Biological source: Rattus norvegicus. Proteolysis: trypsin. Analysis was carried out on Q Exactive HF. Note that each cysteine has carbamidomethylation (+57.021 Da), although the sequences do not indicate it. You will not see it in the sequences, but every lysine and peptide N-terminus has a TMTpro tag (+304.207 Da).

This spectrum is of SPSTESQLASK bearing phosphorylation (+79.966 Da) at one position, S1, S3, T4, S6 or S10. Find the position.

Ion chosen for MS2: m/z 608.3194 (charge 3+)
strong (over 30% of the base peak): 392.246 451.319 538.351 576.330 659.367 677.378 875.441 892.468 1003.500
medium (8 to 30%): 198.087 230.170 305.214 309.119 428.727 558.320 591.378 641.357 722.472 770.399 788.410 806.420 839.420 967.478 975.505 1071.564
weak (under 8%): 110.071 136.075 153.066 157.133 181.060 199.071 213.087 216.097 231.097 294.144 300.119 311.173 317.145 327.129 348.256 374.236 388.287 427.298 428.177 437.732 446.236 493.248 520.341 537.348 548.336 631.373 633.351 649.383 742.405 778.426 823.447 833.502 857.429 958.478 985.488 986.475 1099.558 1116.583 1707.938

The site turns out to be S6: SPSTES[Phospho]QLASK. The modification must be on S6, not on T4, to fit b4 at 677.378 and b5 at 806.420. ion(s): b3 at 576.330, b4 at 677.378 and b5 at 806.420 | fits: S6 | does not fit: S3. Judged by y2 at 538.351 and y4 at 722.472, the fit is to S6 and not to S10.

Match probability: 99%
Ions assigned:
y2	538.351
b7-H3PO4	1003.500
b4	677.378
b3	576.330
b1	392.246
b4-H2O	659.367
y1	451.319
b6-H3PO4	875.441
y4	722.472
b5	806.420
b3-H2O	558.320
b5-H2O	788.410
cleaved tag	305.214
y3-H2O	591.378
b8-H3PO4	1116.583
a4	649.383
a3	548.336
internal TE-H2O	213.087
a5	778.426
y5-NH3	833.502
y2-H2O	520.341
internal TE	231.097